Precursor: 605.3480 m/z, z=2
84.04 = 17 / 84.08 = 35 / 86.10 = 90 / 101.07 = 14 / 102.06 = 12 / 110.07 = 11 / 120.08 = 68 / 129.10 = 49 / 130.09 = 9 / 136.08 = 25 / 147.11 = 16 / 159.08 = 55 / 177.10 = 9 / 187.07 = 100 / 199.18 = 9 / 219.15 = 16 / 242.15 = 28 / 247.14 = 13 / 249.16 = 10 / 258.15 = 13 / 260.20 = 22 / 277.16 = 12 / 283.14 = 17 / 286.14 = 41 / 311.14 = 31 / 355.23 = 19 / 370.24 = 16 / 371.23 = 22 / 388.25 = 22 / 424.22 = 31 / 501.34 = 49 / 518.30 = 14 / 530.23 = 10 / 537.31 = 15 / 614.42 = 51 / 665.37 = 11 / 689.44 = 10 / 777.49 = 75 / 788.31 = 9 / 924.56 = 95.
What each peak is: y1 147.11, y2 260.20, y3 388.25, y4 501.34, y5 614.42, y6 777.49, y7 924.56, b2 187.07, b3 286.14, y1-H2O 129.10, y1-NH3 130.09, y3-H2O 370.24, y3-NH3 371.23, a2 159.08, a3 258.15, int. VF-CO 219.15, int. LQ 242.15, int. VF 247.14, int. YI-CO 249.16, int. YI 277.16, int. FY-CO 283.14, int. FY 311.14, int. ILQ 355.23, int. FYI 424.22, int. YILQ 518.30, int. FYIL 537.31, immonium Q-NH3 84.04, immonium K-NH3 84.08, immonium L/I 86.10, immonium Q 101.07, immonium F 120.08, immonium Y 136.08
Plausible peptides:
* DAVFYILQLK	99%
Calculated monoisotopic mass: 1208.6805 Da
Share of listed intensity explained: 93%
Cleavages seen: 8 of 9
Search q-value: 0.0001
Residues the ladder does not order: D1-A2

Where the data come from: The sample is from Schistosoma mansoni. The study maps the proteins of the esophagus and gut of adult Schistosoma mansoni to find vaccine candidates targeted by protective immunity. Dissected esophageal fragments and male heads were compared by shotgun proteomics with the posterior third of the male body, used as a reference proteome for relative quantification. Sample details: material: esophageal fragment; time: adult, 45 days after mouse infection. Cleavage enzyme: trypsin.